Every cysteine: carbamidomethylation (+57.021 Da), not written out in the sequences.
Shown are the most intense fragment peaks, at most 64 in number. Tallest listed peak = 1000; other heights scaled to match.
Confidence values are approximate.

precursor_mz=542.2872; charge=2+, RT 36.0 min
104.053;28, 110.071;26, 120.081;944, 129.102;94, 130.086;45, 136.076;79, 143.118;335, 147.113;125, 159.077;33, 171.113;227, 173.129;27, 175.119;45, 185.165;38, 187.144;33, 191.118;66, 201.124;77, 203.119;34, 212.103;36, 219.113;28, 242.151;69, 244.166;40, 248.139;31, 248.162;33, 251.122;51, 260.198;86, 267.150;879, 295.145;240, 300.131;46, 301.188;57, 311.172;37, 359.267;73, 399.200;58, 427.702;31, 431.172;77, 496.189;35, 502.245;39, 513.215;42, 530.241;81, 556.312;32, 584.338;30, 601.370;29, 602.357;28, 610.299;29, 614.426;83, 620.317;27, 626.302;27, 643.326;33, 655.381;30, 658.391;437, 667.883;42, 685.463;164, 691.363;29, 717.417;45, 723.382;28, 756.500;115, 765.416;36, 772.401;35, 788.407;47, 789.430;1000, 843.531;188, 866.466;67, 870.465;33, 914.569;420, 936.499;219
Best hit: FFMGNQVLK
How sure: almost certain, 99%
Elemental formula: C51H78N12O12S
Precursor error: +1.4 ppm
Explained intensity: 60%
Bonds covered: 8 of 8
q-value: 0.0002
Source protein: X-ray repair cross-complementing protein 5 (XRCC5, P13010)
Position in protein: 355-363
Organism: Homo sapiens
Order not shown by the fragments: none
Assigned peaks: 789.430 = y7; 120.081 = Imm-F; 267.150 = a2; 658.391 = y6; 295.145 = b2; 936.499 = y8; 147.113 = y1; 129.102 = y1-18; 260.198 = y2; 431.172 = MGNQ internal; 359.267 = y3; 399.200 = GNQV internal; 301.188 = y5(2+); 300.131 = GNQ internal; 130.086 = y1-17; 244.166 = y4(2+); 772.401 = y7-17; 584.338 = y5-17; 601.370 = y5; 104.053 = Imm-M

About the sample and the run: The sample was prepared from Homo sapiens. The peptides come from proteins digested with trypsin. These are HCD spectra acquired on Orbitrap Fusion Lumos.